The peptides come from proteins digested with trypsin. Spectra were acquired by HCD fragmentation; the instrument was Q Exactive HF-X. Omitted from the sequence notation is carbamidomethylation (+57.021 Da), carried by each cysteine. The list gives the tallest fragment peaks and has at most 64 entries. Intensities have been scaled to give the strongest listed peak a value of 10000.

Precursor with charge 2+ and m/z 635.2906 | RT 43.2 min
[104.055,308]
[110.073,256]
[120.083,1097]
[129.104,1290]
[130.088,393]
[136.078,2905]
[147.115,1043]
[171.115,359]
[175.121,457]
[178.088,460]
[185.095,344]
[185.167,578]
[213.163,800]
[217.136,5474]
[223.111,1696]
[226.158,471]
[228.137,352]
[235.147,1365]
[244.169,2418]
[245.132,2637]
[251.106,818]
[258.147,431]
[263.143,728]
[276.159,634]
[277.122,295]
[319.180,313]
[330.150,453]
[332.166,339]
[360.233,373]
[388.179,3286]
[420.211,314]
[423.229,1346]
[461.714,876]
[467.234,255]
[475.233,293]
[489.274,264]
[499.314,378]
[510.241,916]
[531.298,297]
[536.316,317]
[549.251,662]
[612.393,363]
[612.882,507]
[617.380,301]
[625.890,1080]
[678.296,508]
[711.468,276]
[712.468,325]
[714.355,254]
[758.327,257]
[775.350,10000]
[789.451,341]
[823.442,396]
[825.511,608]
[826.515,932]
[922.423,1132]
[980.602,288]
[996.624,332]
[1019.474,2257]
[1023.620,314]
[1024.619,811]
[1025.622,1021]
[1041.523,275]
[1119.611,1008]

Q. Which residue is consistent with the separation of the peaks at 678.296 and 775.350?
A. The gap comes to 97.054. The residue that fits is proline (P), residue mass 97.053.

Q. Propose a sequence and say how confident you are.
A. YSPFPEEMNR (0.99)

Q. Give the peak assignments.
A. 104.055 immonium M, 120.083 immonium F, 136.078 immonium Y, 175.121 y1, 185.095 SP internal, 217.136 PF-28 internal, 223.111 a2, 245.132 PF internal, 251.106 b2, 330.150 b3-18, 332.166 SPF internal, 388.179 y6^2, 420.211 y3, 461.714 y7^2, 510.241 y8^2, 549.251 y4, 678.296 y5, 758.327 y6-17, 775.350 y6, 922.423 y7, 1019.474 y8